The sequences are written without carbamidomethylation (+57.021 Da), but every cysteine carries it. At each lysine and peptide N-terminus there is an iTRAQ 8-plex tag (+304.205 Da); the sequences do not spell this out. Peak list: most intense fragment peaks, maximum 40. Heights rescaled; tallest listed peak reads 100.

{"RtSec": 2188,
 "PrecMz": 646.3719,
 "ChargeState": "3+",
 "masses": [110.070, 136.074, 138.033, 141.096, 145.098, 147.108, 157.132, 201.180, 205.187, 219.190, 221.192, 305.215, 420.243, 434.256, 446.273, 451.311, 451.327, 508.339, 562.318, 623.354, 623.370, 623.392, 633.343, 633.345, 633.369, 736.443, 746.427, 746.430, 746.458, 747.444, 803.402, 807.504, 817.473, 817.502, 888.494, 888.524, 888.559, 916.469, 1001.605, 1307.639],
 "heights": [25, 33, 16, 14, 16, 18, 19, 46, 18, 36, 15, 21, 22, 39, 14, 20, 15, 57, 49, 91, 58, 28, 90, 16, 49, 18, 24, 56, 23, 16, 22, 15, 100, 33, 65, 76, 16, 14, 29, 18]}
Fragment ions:
305.215: tag ion
434.256: b1
451.311: y1
508.339: y2
562.318: b2
623.370: y3
633.345: b3
736.443: y4
746.430: b4
807.504: y5
817.473: b5
888.494: b6
1001.605: b7
Peptide matches:
1) EQALAALEAIN[Deamidated]GK 99%
Mods: deamidation on N11
Molecular formula: C71[13C]14H145N21[15N]2O27
Precursor mass error: -7.8 ppm
Share of listed intensity explained: 40%
Cleavages seen: 12 of 12
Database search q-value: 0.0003
Observed mass: 1936.094 Da

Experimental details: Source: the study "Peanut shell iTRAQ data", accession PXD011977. Organism(s): Arachis hypogaea. Conditions of this sample: run type: fraction series; material: shell; extract: high-pH reversed-phase peptide fraction; itraq channels: mixed treatment conditions. The proteins had been digested by trypsin. Data were collected on TripleTOF 5600.